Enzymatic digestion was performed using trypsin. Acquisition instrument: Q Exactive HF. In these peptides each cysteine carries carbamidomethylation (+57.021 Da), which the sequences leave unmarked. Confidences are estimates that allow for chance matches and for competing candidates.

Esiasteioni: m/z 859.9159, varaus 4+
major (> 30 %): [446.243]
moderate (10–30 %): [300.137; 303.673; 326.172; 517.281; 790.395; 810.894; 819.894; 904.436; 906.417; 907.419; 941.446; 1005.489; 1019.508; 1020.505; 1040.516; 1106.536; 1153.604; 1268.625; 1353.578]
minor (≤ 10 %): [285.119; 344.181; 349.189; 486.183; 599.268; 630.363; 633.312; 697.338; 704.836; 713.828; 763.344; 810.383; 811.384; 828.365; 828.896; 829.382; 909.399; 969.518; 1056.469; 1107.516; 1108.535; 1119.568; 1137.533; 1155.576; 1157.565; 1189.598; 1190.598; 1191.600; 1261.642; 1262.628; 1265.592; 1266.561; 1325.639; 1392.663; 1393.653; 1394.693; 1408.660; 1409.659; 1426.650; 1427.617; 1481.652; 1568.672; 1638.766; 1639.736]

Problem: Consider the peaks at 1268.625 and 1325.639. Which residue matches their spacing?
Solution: Taking the difference yields 57.014, in agreement with glycine (G), residue mass 57.021.

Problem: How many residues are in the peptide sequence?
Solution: 32 amino acid residues.

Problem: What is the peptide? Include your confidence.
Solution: IVFNTNHDVLDGTETVISGASCTTNCLAPMAK - 0.99

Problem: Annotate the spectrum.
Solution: 300.137 is int(APM); 349.189 is y_3; 446.243 is y_4; 517.281 is y_5; 630.363 is y_6; 790.395 is y_7; 819.894 is b_15-18^2+; 828.896 is b_15^2+; 904.436 is y_8; 941.446 is b_8; 1005.489 is y_9; 1040.516 is b_9; 1106.536 is y_10; 1153.604 is b_10; 1266.561 is y_11; 1268.625 is b_11; 1325.639 is b_12; 1409.659 is b_13-17; 1481.652 is y_14; 1568.672 is y_15; 1638.766 is b_15-18

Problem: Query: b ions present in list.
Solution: b8, b9, b10, b11, b12 and b15.

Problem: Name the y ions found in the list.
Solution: y3, y4, y5, y6, y7, y8, y9, y10, y11, y14 and y15.

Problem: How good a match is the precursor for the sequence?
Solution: Error in ppm: +6.9 (calculated m/z 859.9100).